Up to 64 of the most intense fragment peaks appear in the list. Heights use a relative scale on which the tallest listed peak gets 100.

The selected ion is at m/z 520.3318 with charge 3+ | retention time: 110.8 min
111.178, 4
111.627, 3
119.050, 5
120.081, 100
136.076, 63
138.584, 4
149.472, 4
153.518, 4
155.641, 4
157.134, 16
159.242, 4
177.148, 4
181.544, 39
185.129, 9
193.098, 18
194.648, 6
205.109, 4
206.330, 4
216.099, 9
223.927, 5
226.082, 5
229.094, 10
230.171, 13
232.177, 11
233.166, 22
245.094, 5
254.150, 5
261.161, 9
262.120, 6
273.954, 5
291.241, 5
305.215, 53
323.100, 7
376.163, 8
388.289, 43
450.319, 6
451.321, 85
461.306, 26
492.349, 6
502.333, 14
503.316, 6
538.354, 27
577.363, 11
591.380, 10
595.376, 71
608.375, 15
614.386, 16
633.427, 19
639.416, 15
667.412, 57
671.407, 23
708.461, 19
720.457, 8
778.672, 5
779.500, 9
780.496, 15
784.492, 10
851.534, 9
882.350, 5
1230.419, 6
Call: SK[TMTpro]FLALGSK[TMTpro]
Assignment confidence: near certain
Not ruled out: none
Mods: a TMTpro tag on K2 and a TMTpro tag on K9
Chemical formula: C60[13C]14H125N13[15N]4O18
Theoretical neutral mass: 1557.9740 Da
Matched intensity: 55%
Bond coverage: 6 of 8
From protein: Protein 4.1 (Epb41, P48193)
Protein positions: 499-507
Organism: Mus musculus
Neutral mass: 1557.974 Da
Order not fixed by the main ion series: S1-F3
Marked peaks:
mz,ion
120.081,Imm-F
157.134,internal LA-CO
185.129,internal LA
233.166,internal FL-CO
261.161,internal FL
305.215,tag ion
451.321,y1
492.349,a2
502.333,b2-H2O
503.316,b2-NH3
538.354,y2
577.363,y3-H2O
595.376,y3
639.416,a3
667.412,b3
708.461,y4
779.500,y5
780.496,b4
851.534,b5

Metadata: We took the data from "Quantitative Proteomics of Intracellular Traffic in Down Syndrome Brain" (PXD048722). The sample derives from Mus musculus. Conditions of this sample: strain: Ts65Dn x B6C3F1 offspring; material: cerebral cortex synaptic fraction; extract: Triton-insoluble synaptic fraction. Cleavage enzyme: trypsin. The instrument was Orbitrap Fusion.